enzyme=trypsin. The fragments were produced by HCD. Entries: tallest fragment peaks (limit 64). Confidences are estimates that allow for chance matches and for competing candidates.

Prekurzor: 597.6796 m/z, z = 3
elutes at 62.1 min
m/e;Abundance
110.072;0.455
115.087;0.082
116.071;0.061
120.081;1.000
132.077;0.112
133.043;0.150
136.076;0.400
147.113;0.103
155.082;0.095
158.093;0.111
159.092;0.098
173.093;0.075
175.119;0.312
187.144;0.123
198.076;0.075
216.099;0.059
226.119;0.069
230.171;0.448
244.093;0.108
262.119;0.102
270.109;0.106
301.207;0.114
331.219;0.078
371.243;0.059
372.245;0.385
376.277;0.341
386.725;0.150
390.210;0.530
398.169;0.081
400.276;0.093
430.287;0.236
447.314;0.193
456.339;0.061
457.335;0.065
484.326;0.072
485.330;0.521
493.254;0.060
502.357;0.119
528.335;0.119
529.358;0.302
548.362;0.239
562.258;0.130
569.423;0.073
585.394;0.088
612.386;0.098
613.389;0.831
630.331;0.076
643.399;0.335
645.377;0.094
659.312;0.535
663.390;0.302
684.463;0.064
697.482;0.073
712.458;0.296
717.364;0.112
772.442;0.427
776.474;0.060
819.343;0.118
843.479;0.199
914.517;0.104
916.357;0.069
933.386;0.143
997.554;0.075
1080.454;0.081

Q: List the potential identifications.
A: [TMT6plex]-TVVNEAATLDTAK[TMT6plex], near certain

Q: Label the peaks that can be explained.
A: 230.171 tag ion | 772.442 b(5) | 376.277 y(1) | 643.399 b(4) | 663.390 y(4) | 529.358 b(3) | 548.362 y(3) | 430.287 b(2) | 843.479 b(6) | 447.314 y(2) | 914.517 b(7) | 645.377 y(4)-H2O | 331.219 b(1) | 997.554 b(8)-H2O | 776.474 y(5)